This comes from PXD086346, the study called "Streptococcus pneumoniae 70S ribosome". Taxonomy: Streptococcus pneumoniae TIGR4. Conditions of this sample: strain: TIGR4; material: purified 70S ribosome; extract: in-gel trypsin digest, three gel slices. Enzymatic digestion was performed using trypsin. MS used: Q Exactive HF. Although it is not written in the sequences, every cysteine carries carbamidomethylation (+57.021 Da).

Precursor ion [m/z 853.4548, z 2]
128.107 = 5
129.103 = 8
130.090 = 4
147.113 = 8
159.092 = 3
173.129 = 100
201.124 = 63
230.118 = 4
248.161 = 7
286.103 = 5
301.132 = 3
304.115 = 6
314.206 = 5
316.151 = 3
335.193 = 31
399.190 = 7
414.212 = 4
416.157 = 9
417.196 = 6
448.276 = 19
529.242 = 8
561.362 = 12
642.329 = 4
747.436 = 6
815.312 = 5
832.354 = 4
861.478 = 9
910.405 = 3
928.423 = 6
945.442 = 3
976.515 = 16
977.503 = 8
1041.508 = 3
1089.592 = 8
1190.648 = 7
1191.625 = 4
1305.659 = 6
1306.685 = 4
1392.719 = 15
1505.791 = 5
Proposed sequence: TVISDTIDNWLISTK
Certainty: high, 99%
Modifications: none; Theoretical neutral mass: 1704.8934 Da; Error: +1.0 ppm; Share of listed intensity explained: 85%; Taxon: Streptococcus pneumoniae; Order not shown by the fragments: T1-V2
Fragment assignments: 129.103 (y1-H2O), 147.113 (y1), 159.092 (imm(W)), 173.129 (a2), 201.124 (b2), 248.161 (y2), 286.103 (int(SDT-H2O)), 301.132 (int(NW)), 304.115 (int(SDT)), 314.206 (b3), 316.151 (int(ISD)), 335.193 (y3), 414.212 (int(NWL)), 416.157 (int(DNW)), 417.196 (int(ISDT)), 448.276 (y4), 529.242 (int(IDNW)), 561.362 (y5), 747.436 (y6), 861.478 (y7), 976.515 (y8), 1089.592 (y9), 1190.648 (y10), 1305.659 (y11), 1392.719 (y12), 1505.791 (y13)